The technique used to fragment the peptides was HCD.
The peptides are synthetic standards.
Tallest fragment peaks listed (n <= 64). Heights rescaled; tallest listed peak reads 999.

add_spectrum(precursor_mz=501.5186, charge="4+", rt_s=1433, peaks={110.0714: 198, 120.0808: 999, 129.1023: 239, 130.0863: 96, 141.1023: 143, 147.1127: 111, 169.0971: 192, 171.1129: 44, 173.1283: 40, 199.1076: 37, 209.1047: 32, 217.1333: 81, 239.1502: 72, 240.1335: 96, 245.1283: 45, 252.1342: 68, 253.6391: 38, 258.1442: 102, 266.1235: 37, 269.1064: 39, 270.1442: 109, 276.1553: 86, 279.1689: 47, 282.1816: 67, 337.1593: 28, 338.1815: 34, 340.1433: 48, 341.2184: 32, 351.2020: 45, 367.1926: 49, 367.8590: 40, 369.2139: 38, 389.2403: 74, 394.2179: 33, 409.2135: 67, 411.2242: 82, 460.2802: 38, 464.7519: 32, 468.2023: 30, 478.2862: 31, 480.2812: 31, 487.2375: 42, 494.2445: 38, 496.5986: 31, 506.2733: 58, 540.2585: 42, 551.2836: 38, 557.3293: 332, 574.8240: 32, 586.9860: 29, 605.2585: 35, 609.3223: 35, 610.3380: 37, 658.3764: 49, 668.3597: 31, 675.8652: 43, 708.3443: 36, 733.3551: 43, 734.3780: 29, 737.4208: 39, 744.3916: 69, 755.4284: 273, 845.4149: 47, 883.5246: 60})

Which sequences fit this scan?
FPATVHMAHQKPTPALEK (prob. 0.99)

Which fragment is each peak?
147.1127 [y1] | 276.1553 [y2] | 389.2403 [y3] | 460.2802 [y4] | 557.3293 [y5] | 279.1689 [y5^2+] | 658.3764 [y6] | 755.4284 [y7] | 883.5246 [y8] | 574.8240 [y10^2+] | 610.3380 [y11^2+] | 675.8652 [y12^2+] | 744.3916 [y13^2+] | 496.5986 [y13^3+] | 586.9860 [y16^3+] | 464.7519 [y17^4+] | 245.1283 [b2] | 129.1023 [y1-H2O] | 130.0863 [y1-NH3] | 258.1442 [y2-H2O] | 737.4208 [y7-H2O] | 369.2139 [y7-H2O^2+] | 217.1333 [a2] | 668.3597 [parent^3+] | 141.1023 [int. PA-CO] | 169.0971 [int. PA] | 171.1129 [int. PT-CO] | 199.1076 [int. PT] | 209.1047 [int. AH] | 252.1342 [int. PAT-H2O] | 266.1235 [int. HQ] | 269.1064 [int. HM] | 270.1442 [int. PAT] | 282.1816 [int. PAL] | 337.1593 [int. AHQ] | 338.1815 [int. TVH] | 340.1433 [int. HMA] | 394.2179 [int. HQK] | 411.2242 [int. PALE] | 468.2023 [int. MAHQ] | 480.2812 [int. PTPAL] | 506.2733 [int. PATVH] | 609.3223 [int. PTPALE] | 110.0714 [imm H] | 120.0808 [imm F]